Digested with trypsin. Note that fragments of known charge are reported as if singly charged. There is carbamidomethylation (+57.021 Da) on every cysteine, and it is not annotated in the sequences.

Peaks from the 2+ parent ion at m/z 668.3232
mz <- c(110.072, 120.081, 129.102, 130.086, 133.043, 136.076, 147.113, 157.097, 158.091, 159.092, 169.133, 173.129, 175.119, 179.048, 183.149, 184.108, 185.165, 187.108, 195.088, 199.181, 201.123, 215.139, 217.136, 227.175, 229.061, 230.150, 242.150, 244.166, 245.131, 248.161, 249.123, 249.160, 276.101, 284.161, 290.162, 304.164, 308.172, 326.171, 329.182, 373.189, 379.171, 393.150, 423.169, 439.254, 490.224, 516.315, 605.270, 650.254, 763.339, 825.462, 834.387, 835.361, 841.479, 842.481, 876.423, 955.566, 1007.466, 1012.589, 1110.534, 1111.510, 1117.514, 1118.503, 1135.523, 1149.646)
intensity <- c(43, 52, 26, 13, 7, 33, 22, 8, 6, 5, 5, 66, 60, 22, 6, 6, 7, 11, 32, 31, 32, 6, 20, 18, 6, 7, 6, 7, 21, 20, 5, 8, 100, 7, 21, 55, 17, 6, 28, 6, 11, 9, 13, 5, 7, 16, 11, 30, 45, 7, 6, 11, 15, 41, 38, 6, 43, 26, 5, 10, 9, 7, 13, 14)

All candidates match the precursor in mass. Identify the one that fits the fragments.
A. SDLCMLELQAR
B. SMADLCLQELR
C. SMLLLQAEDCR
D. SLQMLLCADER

D = SLQMLLCADER. Count of matched b and y ions: 1 for A, 1 for B, 2 for C and 10 for D.

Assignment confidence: 99%
Identified fragments: 133.043 [immonium C(cam)]; 158.091 [y1-NH3]; 173.129 [a2]; 175.119 [y1]; 201.123 [b2]; 304.164 [y2]; 329.182 [b3]; 373.189 [internal LQM]; 490.224 [y4]; 650.254 [y5]; 763.339 [y6]; 876.423 [y7]; 1007.466 [y8]; 1117.514 [y9-H2O]; 1118.503 [y9-NH3]; 1135.523 [y9]